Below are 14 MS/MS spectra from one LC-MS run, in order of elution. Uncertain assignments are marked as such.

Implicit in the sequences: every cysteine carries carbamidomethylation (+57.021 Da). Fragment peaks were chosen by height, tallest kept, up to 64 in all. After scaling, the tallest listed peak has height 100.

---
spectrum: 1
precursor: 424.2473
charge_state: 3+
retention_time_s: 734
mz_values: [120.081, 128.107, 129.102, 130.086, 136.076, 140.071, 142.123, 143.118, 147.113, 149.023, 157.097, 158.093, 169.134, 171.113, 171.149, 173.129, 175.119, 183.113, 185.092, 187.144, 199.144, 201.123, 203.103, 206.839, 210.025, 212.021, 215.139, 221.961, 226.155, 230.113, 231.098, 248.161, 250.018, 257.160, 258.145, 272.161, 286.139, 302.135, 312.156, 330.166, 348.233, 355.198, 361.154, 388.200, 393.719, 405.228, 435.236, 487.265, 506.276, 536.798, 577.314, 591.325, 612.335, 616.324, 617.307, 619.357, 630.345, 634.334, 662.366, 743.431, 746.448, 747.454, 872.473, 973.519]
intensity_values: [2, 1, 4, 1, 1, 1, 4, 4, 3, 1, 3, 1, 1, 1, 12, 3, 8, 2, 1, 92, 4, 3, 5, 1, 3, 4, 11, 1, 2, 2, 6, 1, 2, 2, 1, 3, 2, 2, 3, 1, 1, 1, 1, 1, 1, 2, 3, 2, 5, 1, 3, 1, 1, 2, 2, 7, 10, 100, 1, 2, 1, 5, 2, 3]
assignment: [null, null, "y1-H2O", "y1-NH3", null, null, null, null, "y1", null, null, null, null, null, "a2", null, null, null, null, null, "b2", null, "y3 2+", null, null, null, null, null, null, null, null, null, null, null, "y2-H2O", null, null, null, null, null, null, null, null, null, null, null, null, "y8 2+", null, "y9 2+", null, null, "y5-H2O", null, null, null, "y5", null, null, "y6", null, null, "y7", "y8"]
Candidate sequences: {"VVVTEIPKEEK": "90%"}
Modified residues: none; Theoretical neutral mass: 1269.7180 Da; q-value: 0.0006; Species: Homo sapiens; Termini: one end was not made by the enzyme; Residues the ladder does not order: P7-K8

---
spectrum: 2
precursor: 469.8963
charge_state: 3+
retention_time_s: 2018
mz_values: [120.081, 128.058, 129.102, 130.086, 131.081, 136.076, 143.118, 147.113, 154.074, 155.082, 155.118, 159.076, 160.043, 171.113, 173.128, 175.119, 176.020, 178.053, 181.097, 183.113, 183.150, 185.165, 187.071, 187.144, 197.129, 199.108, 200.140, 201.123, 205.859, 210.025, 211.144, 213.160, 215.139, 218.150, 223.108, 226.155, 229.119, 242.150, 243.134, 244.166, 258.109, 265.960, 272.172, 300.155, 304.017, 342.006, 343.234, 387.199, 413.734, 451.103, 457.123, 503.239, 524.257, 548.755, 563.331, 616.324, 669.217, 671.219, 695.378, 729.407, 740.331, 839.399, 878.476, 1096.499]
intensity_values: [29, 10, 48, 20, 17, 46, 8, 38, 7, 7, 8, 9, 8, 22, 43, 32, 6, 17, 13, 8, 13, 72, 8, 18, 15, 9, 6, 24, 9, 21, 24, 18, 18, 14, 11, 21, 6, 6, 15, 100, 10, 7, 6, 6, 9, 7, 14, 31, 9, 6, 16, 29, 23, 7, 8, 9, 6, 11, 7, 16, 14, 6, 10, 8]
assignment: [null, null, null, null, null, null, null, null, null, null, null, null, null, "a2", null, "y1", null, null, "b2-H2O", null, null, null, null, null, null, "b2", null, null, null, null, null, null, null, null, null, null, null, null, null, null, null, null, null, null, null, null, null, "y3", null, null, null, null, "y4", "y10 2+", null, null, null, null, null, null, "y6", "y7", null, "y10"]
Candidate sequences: {"PTLGEAVTDHPDR": "80%"}

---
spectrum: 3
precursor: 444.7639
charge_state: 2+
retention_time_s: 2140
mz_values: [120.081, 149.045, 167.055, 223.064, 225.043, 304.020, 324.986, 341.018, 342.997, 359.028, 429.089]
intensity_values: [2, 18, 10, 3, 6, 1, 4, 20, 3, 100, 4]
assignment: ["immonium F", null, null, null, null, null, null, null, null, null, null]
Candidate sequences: {"FSILPSPK": "40%"}

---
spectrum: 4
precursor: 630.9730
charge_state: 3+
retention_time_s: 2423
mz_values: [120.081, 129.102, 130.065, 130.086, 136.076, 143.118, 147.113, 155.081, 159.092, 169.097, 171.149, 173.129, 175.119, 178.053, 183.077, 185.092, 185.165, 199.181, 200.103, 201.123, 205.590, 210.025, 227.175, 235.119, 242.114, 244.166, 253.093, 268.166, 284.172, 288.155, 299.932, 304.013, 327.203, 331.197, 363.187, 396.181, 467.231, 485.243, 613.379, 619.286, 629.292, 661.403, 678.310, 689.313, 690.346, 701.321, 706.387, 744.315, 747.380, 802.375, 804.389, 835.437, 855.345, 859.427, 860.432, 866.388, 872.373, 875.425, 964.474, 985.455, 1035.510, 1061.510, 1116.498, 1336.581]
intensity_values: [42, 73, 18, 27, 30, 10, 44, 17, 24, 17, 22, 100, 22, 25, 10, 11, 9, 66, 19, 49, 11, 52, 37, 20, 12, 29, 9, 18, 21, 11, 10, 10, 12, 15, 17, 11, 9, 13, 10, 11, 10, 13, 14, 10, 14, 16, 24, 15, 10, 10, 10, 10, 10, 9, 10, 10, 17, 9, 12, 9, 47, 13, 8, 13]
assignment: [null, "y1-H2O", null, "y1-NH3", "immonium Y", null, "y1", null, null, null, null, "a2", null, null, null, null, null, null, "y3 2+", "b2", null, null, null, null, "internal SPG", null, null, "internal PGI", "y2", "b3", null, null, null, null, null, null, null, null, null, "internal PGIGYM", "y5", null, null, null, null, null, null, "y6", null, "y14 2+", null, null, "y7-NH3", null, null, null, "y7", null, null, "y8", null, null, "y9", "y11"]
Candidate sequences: {"SLSPGIGYMIQDTEDHK": "99%"}
Modified residues: none; Theoretical neutral mass: 1889.8829 Da; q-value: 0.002; Species: Homo sapiens; Termini: one end was not made by the enzyme; Residues the ladder does not order: S1-L2, P4-I6, G7-Y8, T13-E14

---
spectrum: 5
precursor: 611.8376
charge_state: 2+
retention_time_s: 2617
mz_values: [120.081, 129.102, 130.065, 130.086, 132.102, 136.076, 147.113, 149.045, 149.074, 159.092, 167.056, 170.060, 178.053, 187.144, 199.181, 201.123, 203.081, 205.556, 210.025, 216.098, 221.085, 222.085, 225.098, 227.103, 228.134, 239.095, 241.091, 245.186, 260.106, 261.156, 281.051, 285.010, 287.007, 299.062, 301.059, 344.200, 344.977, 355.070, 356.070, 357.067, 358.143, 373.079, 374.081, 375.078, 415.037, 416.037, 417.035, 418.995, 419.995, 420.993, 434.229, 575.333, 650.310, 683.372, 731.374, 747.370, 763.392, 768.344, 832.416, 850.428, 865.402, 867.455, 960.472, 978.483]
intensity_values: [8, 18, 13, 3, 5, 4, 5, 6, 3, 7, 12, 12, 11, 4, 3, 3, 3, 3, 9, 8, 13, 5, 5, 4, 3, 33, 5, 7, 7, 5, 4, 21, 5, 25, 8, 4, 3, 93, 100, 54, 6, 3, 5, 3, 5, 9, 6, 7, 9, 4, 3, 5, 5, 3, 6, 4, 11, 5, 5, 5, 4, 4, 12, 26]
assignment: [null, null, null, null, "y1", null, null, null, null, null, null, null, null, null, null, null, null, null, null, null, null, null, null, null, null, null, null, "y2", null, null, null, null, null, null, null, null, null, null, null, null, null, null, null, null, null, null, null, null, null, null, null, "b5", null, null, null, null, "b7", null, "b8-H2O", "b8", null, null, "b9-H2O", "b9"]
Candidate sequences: {"IPHVQGMSQIL": "80%"}

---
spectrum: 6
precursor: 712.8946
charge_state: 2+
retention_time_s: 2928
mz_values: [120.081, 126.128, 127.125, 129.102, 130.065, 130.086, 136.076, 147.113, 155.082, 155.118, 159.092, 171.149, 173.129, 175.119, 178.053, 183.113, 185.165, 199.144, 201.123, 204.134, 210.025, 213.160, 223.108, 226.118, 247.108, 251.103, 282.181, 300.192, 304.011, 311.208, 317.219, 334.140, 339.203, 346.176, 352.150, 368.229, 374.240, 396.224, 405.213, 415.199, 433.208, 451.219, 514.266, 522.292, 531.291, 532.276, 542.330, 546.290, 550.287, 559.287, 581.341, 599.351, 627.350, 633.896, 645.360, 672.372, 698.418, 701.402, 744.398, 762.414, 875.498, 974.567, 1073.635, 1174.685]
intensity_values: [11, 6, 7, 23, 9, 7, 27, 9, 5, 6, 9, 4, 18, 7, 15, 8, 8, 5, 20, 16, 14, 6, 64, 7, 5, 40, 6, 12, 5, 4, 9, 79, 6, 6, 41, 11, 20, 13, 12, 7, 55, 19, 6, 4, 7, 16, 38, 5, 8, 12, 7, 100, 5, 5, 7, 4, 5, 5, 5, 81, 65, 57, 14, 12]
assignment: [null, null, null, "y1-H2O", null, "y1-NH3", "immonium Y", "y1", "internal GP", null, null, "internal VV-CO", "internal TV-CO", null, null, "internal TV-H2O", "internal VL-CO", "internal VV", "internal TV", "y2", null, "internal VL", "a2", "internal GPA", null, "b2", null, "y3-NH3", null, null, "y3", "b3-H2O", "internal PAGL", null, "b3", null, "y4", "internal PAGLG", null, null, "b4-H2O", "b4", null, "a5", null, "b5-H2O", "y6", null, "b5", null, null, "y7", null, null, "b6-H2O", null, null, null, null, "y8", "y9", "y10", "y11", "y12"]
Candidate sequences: {"SYTVVLYGPAGLGK": "99%"}
Modified residues: none; Theoretical neutral mass: 1423.7711 Da; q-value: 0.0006; Species: Homo sapiens; Termini: one end was not made by the enzyme; Residues the ladder does not order: S1-Y2, P9-A10

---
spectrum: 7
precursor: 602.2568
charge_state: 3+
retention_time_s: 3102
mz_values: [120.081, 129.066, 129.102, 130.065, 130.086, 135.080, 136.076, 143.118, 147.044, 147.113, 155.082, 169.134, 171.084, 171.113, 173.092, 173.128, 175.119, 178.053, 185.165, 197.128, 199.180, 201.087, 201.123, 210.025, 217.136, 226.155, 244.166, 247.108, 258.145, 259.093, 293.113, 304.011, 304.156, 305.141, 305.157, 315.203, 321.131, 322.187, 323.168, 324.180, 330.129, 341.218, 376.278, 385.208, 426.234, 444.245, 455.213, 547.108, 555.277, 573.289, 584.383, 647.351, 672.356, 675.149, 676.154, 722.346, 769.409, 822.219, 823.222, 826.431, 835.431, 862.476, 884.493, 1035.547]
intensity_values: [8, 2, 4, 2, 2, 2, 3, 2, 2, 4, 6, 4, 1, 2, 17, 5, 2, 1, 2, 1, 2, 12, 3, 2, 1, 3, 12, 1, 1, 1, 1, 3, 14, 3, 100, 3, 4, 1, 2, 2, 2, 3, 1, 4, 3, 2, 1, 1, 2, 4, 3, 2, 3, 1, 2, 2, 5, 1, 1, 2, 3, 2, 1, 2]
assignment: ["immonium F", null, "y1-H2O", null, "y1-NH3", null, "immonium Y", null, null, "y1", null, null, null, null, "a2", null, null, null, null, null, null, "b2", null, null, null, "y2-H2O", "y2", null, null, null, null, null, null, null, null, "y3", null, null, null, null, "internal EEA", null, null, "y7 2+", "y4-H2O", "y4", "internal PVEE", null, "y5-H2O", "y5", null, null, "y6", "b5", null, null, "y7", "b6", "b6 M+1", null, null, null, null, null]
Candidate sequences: {"AEEYEFLTPVEEAPK with an iron(III) ion in place of three protons (+52.911 Da); the site is not settled": "90%"}
Species: Homo sapiens

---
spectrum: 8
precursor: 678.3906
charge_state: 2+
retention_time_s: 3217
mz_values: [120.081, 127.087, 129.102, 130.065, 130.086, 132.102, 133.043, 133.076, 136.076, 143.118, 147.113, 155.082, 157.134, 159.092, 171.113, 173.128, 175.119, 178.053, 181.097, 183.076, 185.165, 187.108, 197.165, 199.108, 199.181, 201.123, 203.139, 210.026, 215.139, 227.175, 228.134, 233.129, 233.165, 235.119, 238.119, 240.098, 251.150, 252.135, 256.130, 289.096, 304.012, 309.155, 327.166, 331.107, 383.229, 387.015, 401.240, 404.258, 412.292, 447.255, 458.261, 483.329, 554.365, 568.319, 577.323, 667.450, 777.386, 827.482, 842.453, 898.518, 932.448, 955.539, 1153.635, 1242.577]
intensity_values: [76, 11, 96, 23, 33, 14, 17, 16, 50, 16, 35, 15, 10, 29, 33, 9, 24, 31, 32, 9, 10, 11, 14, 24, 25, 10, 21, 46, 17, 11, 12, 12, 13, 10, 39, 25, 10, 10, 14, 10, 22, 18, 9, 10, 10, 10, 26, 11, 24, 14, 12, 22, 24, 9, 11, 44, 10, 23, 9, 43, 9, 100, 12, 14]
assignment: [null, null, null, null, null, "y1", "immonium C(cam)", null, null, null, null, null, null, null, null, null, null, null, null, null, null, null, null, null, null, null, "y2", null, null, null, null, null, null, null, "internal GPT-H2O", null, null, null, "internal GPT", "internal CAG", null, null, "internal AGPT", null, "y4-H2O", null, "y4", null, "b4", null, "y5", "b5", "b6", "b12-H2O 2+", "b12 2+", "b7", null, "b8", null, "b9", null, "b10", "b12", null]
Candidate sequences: {"KGLIAAICAGPTAL": "99%"}
Modified residues: only the fixed ones; Theoretical neutral mass: 1354.7643 Da; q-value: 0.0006; Species: Homo sapiens; Termini: one end was not made by the enzyme; Residues the ladder does not order: K1-I4, P11-T12

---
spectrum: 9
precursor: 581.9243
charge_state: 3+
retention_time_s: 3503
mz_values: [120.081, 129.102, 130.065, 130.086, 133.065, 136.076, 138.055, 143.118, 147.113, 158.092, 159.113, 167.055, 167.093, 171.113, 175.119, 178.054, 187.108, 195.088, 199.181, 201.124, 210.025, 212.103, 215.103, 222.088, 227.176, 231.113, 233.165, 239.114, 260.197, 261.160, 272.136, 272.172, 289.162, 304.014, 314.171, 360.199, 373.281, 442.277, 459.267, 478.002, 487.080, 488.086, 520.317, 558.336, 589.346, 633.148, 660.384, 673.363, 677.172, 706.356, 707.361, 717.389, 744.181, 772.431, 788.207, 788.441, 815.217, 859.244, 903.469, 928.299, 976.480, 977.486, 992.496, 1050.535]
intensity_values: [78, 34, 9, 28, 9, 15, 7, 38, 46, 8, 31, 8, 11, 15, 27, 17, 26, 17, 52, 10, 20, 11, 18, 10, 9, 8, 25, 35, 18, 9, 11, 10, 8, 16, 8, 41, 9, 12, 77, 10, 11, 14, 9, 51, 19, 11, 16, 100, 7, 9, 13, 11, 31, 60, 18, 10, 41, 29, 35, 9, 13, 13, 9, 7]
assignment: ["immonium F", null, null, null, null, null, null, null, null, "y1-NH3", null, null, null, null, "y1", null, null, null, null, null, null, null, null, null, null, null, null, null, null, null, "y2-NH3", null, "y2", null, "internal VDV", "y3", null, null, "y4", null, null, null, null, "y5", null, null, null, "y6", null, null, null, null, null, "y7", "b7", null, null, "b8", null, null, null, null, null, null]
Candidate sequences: {"GFGTDEQAIVDVVANR and an iron(III) ion in place of three protons (+52.911 Da), position not fixed by the fragments": "90%"}
Species: Homo sapiens

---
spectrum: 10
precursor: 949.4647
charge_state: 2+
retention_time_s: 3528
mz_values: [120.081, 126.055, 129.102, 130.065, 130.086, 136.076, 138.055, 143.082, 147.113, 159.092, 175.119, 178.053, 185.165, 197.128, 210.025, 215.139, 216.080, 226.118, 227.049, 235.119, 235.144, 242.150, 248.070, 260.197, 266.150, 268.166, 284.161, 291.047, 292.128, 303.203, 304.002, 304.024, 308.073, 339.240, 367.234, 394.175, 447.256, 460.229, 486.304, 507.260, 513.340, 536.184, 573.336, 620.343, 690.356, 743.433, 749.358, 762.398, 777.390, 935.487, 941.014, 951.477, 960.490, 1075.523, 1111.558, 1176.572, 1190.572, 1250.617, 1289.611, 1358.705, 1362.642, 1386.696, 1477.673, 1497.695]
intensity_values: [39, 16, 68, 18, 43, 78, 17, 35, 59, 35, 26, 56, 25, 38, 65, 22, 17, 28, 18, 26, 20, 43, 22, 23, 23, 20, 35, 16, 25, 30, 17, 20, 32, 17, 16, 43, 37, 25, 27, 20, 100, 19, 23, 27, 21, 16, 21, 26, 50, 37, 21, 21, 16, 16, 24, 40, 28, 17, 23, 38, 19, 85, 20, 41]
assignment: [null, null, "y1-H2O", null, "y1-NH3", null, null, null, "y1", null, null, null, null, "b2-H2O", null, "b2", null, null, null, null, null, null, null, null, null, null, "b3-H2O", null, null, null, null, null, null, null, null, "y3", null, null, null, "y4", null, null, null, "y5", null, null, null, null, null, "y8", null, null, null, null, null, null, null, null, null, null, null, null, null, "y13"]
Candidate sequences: {"LTSVSCDSISEVLLCSK": "99%"}
Modified residues: only the fixed ones; Theoretical neutral mass: 1896.9173 Da; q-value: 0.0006; Species: Homo sapiens; Termini: one end was not made by the enzyme; Residues the ladder does not order: L1-T2, S3-V4, S5-I9, S10-V12, C15-S16

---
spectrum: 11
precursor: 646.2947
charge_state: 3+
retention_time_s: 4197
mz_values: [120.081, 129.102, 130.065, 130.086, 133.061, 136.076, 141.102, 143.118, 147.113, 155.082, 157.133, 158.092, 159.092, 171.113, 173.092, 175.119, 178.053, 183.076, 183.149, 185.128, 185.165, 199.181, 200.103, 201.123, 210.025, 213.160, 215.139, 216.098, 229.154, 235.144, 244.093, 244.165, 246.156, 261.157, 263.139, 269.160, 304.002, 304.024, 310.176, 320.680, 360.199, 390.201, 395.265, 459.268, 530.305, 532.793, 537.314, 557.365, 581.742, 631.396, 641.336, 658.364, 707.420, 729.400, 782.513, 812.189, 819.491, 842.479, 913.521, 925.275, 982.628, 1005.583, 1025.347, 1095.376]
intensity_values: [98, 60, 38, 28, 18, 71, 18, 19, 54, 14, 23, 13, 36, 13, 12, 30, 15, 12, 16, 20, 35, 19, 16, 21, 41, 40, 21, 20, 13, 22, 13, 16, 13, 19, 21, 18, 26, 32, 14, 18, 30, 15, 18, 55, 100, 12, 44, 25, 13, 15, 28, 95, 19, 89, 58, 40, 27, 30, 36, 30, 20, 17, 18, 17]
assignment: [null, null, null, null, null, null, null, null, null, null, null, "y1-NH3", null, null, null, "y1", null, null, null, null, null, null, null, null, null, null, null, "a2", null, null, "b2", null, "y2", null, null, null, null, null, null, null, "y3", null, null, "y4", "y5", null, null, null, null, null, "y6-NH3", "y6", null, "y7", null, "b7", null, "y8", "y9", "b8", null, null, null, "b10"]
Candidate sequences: {"NEEDAAELVALAQAVNAR and an iron(III) ion in place of three protons (+52.911 Da), position not fixed by the fragments": "90%"}
Species: Homo sapiens

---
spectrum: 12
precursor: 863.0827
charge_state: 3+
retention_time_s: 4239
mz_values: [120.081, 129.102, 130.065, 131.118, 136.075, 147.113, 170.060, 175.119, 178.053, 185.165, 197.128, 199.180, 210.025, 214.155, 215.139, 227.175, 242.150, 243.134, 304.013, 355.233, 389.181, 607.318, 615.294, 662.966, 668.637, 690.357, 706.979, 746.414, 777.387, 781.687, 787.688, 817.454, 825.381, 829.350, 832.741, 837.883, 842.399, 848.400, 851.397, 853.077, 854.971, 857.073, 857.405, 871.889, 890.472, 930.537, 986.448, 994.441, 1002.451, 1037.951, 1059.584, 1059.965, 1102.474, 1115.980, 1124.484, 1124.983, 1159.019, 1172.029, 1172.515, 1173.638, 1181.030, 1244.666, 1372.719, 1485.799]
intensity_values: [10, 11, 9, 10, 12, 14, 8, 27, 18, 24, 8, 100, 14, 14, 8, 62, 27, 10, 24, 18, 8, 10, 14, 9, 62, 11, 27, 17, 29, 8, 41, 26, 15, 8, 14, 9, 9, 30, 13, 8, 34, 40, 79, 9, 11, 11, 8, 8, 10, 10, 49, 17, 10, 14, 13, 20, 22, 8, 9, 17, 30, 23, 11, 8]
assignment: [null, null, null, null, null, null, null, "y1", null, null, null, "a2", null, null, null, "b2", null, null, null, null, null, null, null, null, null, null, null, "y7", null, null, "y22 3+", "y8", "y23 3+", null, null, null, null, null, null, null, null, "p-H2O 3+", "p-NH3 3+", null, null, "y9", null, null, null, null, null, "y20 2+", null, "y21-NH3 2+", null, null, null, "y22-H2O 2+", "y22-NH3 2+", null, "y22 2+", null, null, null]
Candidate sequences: {"LILEDCGITATGCQSLASALVSNR and a potassium ion in place of a proton (+37.956 Da), position not fixed by the fragments": "40%"}

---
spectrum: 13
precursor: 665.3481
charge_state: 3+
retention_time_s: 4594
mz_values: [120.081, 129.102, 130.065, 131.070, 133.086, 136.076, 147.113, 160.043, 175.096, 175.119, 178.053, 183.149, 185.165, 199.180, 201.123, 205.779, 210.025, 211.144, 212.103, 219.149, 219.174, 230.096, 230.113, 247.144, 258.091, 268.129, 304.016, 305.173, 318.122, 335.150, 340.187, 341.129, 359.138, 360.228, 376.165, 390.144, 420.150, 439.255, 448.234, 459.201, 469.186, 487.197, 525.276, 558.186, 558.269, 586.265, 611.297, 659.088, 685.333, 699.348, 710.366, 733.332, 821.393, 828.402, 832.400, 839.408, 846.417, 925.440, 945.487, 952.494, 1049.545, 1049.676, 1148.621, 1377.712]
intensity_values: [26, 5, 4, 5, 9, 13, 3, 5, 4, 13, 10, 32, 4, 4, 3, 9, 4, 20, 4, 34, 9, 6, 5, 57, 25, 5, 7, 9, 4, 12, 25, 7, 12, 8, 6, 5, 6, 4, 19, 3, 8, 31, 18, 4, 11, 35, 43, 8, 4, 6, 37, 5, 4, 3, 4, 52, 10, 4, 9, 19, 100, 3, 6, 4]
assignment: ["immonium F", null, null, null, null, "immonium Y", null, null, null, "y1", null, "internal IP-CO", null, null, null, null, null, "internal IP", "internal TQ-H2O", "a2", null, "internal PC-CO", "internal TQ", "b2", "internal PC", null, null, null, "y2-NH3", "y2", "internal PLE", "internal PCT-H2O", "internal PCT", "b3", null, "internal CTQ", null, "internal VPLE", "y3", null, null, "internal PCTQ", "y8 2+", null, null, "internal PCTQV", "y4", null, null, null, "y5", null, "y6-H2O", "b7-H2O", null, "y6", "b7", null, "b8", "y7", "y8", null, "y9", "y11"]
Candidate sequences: {"VFIPCTQVPLEVYLCR": "99%"}
Modified residues: only the fixed ones; Theoretical neutral mass: 1993.0165 Da; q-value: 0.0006; Species: Homo sapiens; Termini: one end was not made by the enzyme; Residues the ladder does not order: V1-F2, P4-C5, T6-Q7

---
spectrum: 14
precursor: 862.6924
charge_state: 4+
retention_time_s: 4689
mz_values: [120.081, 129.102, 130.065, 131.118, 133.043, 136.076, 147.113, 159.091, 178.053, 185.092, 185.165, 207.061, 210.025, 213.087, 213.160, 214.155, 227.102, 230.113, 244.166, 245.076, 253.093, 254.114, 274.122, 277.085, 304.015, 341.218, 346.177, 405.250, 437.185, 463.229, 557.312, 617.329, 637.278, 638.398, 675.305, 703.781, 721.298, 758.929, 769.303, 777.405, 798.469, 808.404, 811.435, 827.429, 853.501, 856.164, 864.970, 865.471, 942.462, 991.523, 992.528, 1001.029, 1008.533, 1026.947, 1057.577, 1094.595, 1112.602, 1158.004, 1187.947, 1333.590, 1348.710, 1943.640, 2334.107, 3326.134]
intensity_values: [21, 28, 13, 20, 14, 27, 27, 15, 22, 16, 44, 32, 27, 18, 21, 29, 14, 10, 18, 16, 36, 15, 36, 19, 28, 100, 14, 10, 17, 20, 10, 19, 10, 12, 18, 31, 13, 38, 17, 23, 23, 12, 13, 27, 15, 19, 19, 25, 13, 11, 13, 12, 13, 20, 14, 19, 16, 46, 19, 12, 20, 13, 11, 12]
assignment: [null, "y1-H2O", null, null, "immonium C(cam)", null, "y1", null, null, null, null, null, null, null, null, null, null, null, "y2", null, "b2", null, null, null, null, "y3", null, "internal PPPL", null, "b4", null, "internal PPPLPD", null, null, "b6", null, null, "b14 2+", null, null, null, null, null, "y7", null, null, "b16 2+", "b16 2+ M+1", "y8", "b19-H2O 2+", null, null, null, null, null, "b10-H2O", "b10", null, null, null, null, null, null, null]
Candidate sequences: {"HDPLPDPLKVPPPLPDPSSICMVDPEM(ox)LPPK picked at isotope +3": "85%", "HDPLPDPLKVPPPLPDPSSICM(ox)VDPEMLPPK picked at isotope +3": "5%"}
The site of the modification is ambiguous.
Modified residues: oxidation on M27; Theoretical neutral mass: 3443.7179 Da; Species: Homo sapiens; Residues the ladder does not order: H1-D2, P3-L4, P5-D6, P7-V10, P11-L14, P15-D16, P17-V23, P25-L28

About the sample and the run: Sample source (organism): Homo sapiens. Experimental condition: material: oocyte (single cell); time: germinal vesicle stage; treatment: none (immature). Protein cleavage by trypsin. The peptide ions were fragmented by HCD; the mass spectrometer was Q Exactive HF.